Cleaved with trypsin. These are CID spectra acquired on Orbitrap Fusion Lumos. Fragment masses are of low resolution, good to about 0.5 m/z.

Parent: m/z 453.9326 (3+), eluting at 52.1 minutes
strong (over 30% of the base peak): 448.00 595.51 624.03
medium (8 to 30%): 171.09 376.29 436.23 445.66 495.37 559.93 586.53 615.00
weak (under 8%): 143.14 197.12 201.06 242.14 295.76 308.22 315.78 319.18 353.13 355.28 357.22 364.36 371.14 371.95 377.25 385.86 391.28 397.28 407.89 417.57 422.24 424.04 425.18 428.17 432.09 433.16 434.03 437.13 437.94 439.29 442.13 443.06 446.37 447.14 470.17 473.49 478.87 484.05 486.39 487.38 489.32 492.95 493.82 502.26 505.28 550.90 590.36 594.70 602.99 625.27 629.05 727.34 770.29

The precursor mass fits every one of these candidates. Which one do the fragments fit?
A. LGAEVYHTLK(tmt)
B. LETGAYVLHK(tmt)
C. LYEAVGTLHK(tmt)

Choose A, LGAEVYHTLK(tmt).

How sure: firm, 99%
Ions assigned: 624.03 (y9(2+)); 595.51 (y8(2+)); 448.00 (precursor-H2O(3+)); 559.93 (y7(2+)); 495.37 (y6(2+)); 445.66 (y5(2+)); 615.00 (y9-H2O(2+)); 376.29 (y1); 436.23 (b8(2+)); 586.53 (y8-H2O(2+)); 171.09 (b2); 550.90 (y7-H2O(2+)); 492.95 (b9(2+)); 364.36 (y4(2+)); 470.17 (b5); 489.32 (y2); 486.39 (y6-H2O(2+)); 590.36 (y3); 371.14 (b4); 242.14 (b3); 385.86 (b7(2+)); 377.25 (y1 iso1)